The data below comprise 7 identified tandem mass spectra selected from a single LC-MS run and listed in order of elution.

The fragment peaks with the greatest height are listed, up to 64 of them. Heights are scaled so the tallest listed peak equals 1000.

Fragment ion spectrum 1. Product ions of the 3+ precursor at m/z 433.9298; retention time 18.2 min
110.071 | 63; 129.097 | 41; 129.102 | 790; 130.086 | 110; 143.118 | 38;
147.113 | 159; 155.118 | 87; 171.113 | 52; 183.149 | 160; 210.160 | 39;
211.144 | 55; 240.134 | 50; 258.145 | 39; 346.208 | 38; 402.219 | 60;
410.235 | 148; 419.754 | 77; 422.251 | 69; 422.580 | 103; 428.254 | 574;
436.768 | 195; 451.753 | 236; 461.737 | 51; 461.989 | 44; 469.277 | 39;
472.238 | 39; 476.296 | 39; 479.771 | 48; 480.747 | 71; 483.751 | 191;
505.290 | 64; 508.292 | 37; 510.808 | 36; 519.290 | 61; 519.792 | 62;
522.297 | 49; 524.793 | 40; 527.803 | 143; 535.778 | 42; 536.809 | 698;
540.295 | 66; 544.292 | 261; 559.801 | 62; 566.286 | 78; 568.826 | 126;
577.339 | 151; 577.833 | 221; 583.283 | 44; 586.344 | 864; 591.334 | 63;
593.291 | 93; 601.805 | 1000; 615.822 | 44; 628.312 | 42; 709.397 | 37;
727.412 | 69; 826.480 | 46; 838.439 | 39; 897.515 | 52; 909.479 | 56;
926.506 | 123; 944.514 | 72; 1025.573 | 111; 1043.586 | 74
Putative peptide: KVAEIRKEAQK
P(correct): 0.99
Competing matches: none in contention
PTMs: none
Error: +0.4 ppm
Explained intensity: 51%
Fragment ions: 129.102 (y1-H2O+); 130.086 (y1-NH3+); 143.118 (internal-VA-CO); 147.113 (y1+); 171.113 (internal-VA); 210.160 (b2-H2O+); 211.144 (b2-NH3+); 258.145 (y2-NH3+); 346.208 (y3+); 410.235 (b4-H2O+); 428.254 (b4+); 436.768 (y7++); 469.277 (b8-NH3++); 527.803 (y9-H2O++); 536.809 (y9++); 568.826 (b10-NH3++); 577.339 (b10++); 577.833 (y10-NH3++); 586.344 (y10++)

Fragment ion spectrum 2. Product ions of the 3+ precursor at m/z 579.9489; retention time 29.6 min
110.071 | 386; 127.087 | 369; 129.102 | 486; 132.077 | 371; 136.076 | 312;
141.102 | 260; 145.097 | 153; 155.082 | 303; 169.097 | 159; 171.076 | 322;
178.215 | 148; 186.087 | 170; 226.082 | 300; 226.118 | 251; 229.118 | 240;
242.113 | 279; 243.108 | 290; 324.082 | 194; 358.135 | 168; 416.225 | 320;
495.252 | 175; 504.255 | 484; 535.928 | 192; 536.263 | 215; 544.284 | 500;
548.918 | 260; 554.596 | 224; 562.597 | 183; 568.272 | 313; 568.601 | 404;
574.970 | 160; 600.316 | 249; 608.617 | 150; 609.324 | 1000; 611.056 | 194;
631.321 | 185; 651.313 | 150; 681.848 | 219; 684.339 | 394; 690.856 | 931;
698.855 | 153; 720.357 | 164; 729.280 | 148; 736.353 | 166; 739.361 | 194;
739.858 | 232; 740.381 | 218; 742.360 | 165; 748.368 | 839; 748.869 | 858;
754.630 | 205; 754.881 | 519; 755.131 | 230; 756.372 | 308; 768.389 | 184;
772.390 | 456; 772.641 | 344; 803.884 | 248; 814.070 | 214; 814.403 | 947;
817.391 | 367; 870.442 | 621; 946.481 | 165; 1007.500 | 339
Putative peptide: NQDYPIHSVEDRHK
P(correct): 0.90
Competing matches: none in contention
PTMs: none
Error: +1.0 ppm
Explained intensity: 43%
Fragment ions: 110.071 (Imm-H); 129.102 (y1-H2O+); 136.076 (Imm-Y); 226.082 (b2-NH3+); 243.108 (b2+); 358.135 (b3+); 495.252 (y8-H2O++); 504.255 (y8++); 600.316 (y10-H2O++); 609.324 (y10++); 681.848 (y11-H2O++); 684.339 (y5+); 690.856 (y11++); 739.361 (y12-H2O++); 739.858 (y12-NH3++); 748.368 (y12++); 748.869 (y12++ M+1); 803.884 (y13-NH3++); 870.442 (y7+); 1007.500 (y8+)

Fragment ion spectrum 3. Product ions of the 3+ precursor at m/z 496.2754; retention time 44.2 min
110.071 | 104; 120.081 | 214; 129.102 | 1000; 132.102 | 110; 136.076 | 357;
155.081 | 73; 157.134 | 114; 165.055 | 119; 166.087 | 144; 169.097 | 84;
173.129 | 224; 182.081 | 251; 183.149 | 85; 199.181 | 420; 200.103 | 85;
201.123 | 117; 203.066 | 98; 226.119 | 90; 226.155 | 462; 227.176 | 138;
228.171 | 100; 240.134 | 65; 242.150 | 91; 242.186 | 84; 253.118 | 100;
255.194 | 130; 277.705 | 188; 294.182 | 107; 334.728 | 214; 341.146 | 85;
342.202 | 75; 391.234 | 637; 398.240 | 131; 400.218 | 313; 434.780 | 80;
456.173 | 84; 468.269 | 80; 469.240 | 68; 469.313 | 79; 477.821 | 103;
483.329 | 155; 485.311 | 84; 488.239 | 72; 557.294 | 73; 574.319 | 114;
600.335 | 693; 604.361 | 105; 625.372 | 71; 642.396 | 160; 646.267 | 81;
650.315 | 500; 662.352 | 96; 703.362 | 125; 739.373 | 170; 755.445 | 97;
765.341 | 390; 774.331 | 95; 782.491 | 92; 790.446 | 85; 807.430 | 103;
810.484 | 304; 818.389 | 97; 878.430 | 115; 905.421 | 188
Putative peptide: IKQLVSDEDKAQL
P(correct): 0.90
Competing matches: none in contention
PTMs: none
Error: +0.3 ppm
Explained intensity: 9%
Fragment ions: 132.102 (y1+); 242.150 (y2-H2O+); 242.186 (b2+); 483.329 (b4+); 557.294 (y5-NH3+); 574.319 (y5+); 703.362 (y6+); 818.389 (y7+); 905.421 (y8+)
Likely co-fragmented peptide: SLKGVDPKF, charge 2, m/z 495.79; its peaks: 166.087 (y1+); 201.123 (b2+); 294.182 (y2+); 391.234 (y3+); 485.311 (b5+); 600.335 (b6+); 662.352 (y6+); 790.446 (y7+)

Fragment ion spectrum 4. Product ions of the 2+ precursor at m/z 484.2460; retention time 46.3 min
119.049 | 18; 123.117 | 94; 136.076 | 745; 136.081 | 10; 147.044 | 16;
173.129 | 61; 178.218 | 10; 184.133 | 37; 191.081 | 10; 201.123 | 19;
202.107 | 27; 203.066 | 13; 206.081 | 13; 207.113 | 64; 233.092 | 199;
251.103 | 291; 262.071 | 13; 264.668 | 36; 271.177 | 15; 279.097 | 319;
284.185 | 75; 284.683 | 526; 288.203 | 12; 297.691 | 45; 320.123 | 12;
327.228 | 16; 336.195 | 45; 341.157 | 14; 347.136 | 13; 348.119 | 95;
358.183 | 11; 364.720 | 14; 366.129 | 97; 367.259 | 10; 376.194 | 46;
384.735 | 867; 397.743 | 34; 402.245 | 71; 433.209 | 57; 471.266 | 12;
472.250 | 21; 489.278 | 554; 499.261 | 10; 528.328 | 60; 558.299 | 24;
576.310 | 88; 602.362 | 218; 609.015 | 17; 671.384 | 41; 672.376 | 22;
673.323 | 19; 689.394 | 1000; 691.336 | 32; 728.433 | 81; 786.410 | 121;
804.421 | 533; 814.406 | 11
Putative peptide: YDSLSNRL
P(correct): 0.98
Competing matches: none in contention
PTMs: none
Error: +0.4 ppm
Explained intensity: 62%
Fragment ions: 136.076 (Imm-Y); 173.129 (internal-SL-CO); 201.123 (internal-SL); 203.066 (internal-DS); 251.103 (a2+); 271.177 (y2-NH3+); 279.097 (b2+); 288.203 (y2+); 336.195 (y6-H2O++); 348.119 (b3-H2O+); 358.183 (internal-SNR); 366.129 (b3+); 402.245 (y3+); 471.266 (y4-H2O+); 472.250 (y4-NH3+); 489.278 (y4+); 602.362 (y5+); 671.384 (y6-H2O+); 689.394 (y6+); 786.410 (y7-H2O+); 804.421 (y7+)

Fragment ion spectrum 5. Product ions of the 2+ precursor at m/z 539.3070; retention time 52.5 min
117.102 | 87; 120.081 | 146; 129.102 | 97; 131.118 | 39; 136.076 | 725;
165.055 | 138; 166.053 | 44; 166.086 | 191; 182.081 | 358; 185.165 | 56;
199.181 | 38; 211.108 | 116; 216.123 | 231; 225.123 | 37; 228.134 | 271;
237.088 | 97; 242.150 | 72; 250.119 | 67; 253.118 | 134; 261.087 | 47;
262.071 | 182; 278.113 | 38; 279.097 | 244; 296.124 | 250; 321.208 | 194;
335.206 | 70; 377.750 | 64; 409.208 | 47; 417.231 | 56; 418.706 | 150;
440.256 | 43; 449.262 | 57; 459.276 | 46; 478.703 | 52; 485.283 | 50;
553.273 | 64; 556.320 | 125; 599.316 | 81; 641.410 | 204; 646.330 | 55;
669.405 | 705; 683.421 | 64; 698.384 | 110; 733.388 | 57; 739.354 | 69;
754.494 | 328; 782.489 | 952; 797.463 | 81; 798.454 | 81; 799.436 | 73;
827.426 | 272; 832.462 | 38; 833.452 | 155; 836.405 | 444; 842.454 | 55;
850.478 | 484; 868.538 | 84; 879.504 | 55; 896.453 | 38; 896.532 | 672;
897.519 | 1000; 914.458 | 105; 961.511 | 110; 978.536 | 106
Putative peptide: VQTRAILNY
P(correct): 0.99
Competing matches: none in contention
PTMs: none
Error: +1.5 ppm
Explained intensity: 56%
Fragment ions: 136.076 (Imm-Y); 182.081 (y1+); 211.108 (b2-NH3+); 228.134 (b2+); 278.113 (y2-H2O+); 279.097 (y2-NH3+); 296.124 (y2+); 335.206 (b6++); 409.208 (y3+); 417.231 (y7-NH3++); 440.256 (b8-NH3++); 485.283 (b4+); 556.320 (b5+); 641.410 (a6+); 669.405 (b6+); 754.494 (a7+); 782.489 (b7+); 832.462 (y7-H2O+); 833.452 (y7-NH3+); 850.478 (y7+); 868.538 (a8+); 879.504 (b8-NH3+); 896.532 (b8+); 961.511 (y8-NH3+); 978.536 (y8+)
Likely co-fragmented peptide: ALREEVESF, charge 2, m/z 540.27; its peaks: 166.086 (y1+); 253.118 (y2+); 599.316 (b5+); 698.384 (b6+); 827.426 (b7+); 914.458 (b8+)

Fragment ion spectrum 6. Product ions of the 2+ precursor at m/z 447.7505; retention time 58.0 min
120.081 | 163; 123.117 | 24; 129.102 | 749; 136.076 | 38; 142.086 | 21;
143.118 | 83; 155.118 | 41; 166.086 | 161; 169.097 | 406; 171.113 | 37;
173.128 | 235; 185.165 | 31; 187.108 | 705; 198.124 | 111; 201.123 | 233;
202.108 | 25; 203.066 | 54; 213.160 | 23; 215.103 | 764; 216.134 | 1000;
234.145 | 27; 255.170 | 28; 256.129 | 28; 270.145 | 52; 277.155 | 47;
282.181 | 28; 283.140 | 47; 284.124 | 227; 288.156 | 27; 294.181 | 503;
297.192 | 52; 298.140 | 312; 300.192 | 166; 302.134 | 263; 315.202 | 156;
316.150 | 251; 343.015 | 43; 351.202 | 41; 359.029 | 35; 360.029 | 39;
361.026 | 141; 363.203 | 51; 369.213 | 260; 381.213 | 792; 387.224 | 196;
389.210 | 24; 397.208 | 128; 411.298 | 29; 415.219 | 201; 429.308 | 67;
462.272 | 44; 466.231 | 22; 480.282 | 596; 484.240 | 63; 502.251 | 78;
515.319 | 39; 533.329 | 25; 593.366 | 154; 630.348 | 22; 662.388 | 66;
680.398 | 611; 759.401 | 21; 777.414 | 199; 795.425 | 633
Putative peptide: VDSLVSKF
P(correct): 0.99
Competing matches: none in contention
PTMs: none
Error: +0.7 ppm
Explained intensity: 78%
Fragment ions: 120.081 (Imm-F); 166.086 (y1+); 173.128 (internal-SL-CO); 185.165 (internal-LV-CO); 187.108 (a2+); 198.124 (internal-SK-H2O); 201.123 (internal-SL); 203.066 (internal-DS); 213.160 (internal-LV); 215.103 (b2+); 216.134 (internal-SK); 277.155 (y2-NH3+); 282.181 (internal-SLV-H2O); 284.124 (b3-H2O+); 294.181 (y2+); 297.192 (internal-VSK-H2O); 298.140 (internal-DSL-H2O); 300.192 (internal-SLV); 302.134 (b3+); 315.202 (internal-VSK); 316.150 (internal-DSL); 363.203 (y3-H2O+); 381.213 (y3+); 387.224 (a4+); 389.210 (y7-H2O++); 397.208 (b4-H2O+); 415.219 (b4+); 462.272 (y4-H2O+); 480.282 (y4+); 593.366 (y5+); 662.388 (y6-H2O+); 680.398 (y6+); 777.414 (y7-H2O+); 795.425 (y7+)

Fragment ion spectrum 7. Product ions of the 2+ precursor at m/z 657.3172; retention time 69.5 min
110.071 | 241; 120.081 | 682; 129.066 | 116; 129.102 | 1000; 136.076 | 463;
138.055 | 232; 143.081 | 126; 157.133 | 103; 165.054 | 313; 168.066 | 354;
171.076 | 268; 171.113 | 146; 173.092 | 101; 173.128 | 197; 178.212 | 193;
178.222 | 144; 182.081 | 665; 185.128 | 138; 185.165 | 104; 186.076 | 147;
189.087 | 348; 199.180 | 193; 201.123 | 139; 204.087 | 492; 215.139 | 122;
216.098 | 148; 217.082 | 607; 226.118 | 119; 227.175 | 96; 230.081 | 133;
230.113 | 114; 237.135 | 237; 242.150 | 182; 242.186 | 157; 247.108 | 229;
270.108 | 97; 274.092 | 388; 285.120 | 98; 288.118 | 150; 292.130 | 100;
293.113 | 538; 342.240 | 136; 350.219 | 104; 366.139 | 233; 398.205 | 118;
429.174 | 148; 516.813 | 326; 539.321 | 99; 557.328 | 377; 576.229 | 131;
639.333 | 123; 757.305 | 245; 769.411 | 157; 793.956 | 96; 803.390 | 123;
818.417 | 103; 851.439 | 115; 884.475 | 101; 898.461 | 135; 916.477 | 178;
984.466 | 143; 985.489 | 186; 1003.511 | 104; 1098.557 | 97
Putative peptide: TDIKVPDFSEY
P(correct): 0.99
Competing matches: none in contention
PTMs: none
Error: +0.9 ppm
Explained intensity: 35%
Fragment ions: 120.081 (Imm-F); 136.076 (Imm-Y); 182.081 (y1+); 189.087 (a2+); 217.082 (b2+); 293.113 (y2-H2O+); 539.321 (b5-H2O+); 557.328 (b5+); 576.229 (internal-PDFSE); 757.305 (y6+); 769.411 (b7+); 898.461 (b8-H2O+); 916.477 (b8+); 984.466 (y8+); 1003.511 (b9+)

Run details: Source organism: Homo sapiens. The study maps HLA class I peptides presented by primary hepatocytes isolated from liver tissue of patients with HBV infection and/or hepatocellular carcinoma, to find HBV-derived and tumour-associated antigen peptides for immunotherapy. Hepatocytes from tumour-free and tumour tissues were isolated without perfusion, HLA-I complexes were immunoprecipitated, and the eluted peptides were identified by LC-MS/MS. The experiment did not involve protease digestion of the sample. Fragment spectra were generated by HCD and measured on Orbitrap Fusion Lumos.